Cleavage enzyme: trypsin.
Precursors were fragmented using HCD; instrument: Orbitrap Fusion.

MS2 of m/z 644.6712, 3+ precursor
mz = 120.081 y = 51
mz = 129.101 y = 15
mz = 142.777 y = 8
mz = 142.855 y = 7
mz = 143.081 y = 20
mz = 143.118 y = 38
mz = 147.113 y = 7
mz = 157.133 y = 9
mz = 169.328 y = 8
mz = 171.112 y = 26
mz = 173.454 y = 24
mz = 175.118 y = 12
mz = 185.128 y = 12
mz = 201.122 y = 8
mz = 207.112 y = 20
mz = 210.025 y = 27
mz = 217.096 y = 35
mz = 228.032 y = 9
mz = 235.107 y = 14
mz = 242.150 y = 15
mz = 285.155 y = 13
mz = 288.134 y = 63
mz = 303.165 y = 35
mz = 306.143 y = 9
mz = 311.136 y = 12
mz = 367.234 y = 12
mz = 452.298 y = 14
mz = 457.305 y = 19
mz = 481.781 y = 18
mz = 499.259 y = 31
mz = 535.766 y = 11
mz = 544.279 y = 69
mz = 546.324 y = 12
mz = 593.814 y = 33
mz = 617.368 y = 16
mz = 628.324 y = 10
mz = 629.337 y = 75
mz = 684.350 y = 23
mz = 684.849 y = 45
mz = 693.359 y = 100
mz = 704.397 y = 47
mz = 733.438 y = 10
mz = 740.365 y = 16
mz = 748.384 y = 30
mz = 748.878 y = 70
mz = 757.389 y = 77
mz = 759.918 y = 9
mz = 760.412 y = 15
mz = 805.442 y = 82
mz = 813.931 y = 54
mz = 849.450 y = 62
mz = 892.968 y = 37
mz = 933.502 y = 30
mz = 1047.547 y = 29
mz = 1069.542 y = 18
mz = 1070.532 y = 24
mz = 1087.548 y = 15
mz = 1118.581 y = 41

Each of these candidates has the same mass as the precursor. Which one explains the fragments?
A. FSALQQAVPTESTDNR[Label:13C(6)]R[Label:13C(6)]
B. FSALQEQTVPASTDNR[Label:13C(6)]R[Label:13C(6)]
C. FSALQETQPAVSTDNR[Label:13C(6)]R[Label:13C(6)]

A, i.e. FSALQQAVPTESTDNR[Label:13C(6)]R[Label:13C(6)]. The b and y ions that match come to 13 for A, 9 for B and 9 for C.

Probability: 0.99
Marked peaks: 457.305 y3, 760.412 y6, 1087.548 y9, 544.279 y9^2, 593.814 y10^2, 629.337 y11^2, 693.359 y12^2, 757.389 y13^2, 813.931 y14^2, 849.450 y15^2, 892.968 y16^2, 235.107 b2, 306.143 b3, 1069.542 y9-H2O, 1070.532 y9-NH3, 535.766 y9-NH3^2, 684.350 y12-H2O^2, 684.849 y12-NH3^2, 748.384 y13-H2O^2, 748.878 y13-NH3^2, 217.096 b2-H2O, 288.134 b3-H2O, 207.112 a2, 143.118 int AV-CO, 157.133 int AL-CO, 171.112 int AV, 185.128 int AL, 242.150 int LQ, 120.081 immonium F